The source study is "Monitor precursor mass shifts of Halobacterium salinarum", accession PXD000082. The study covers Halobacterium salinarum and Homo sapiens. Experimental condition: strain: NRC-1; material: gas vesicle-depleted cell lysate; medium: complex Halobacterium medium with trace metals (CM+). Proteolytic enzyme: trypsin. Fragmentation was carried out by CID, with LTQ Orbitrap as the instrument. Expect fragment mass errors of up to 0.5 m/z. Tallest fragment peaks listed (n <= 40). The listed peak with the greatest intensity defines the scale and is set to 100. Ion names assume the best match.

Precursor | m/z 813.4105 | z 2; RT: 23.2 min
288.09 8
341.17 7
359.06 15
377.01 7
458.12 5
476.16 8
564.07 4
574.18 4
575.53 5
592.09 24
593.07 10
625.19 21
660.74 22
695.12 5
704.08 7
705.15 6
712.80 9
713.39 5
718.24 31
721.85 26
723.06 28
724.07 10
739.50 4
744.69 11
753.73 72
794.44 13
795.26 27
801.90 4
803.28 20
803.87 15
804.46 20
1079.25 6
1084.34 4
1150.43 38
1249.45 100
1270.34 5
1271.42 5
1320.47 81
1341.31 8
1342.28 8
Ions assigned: y_3-H2O (288.09), y_4-H2O (359.06), y_4 (377.01), y_5-H2O (458.12), y_5 (476.16), y_12²⁺ (592.09), b_14²⁺ (625.19), b_15²⁺ (660.74), b_16²⁺ (718.24), b_17²⁺ or y_17-H2O²⁺ (753.73), p-H2O²⁺ (804.46), b_12 (1079.25), y_11 (1084.34), b_13 (1150.43), b_14 (1249.45), b_15 (1320.47)
Best match: TGAAAAVATDHLAVADAT (very high)
Molecular formula: C68H112N20O26; Matched intensity: 65%; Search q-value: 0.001; Cleavage: one end was not made by the enzyme; Residues whose order the peaks leave open: T1-A6, A8-L12, A17-T18